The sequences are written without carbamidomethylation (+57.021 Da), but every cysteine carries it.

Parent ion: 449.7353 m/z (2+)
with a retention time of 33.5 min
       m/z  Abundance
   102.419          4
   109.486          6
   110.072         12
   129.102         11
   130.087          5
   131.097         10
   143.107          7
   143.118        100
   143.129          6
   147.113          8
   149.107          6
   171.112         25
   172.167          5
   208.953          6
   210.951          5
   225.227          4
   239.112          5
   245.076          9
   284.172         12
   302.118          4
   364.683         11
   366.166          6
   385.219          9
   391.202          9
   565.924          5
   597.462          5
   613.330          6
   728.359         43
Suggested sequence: GLDEVTHK - 99%
Modified residues: none; Formula: C38H63N11O14; Mass error: +0.5 ppm; Explained intensity: 74%; Cleavages seen: 5 of 7; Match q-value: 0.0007; Protein match: Peptidyl-prolyl cis-trans isomerase (LOC112276714, A0A2K1IH38); Neutral mass: 897.456 Da; Order not shown by the fragments: G1-L2, E4-V5
Peak assignments: 147.113 y1; 284.172 y2; 385.219 y3; 613.330 y5; 728.359 y6; 364.683 y6^2; 171.112 b2; 129.102 y1-18; 130.087 y1-17; 143.118 a2; 239.112 TH internal; 245.076 DE internal; 110.072 Imm-H

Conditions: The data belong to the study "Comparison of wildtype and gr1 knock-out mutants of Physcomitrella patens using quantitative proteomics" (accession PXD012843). Origin (species): Physcomitrium patens. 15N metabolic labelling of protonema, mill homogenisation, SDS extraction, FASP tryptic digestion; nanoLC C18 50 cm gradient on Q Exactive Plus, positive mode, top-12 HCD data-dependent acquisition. Recorded for this sample: material: protonema; treatment: high light; time: 1 h; mixed genotypes: wild type background (plastid roGFP2 sensor line) and gr1 knockout. Protease for the digest: trypsin. The fragmentation method was HCD.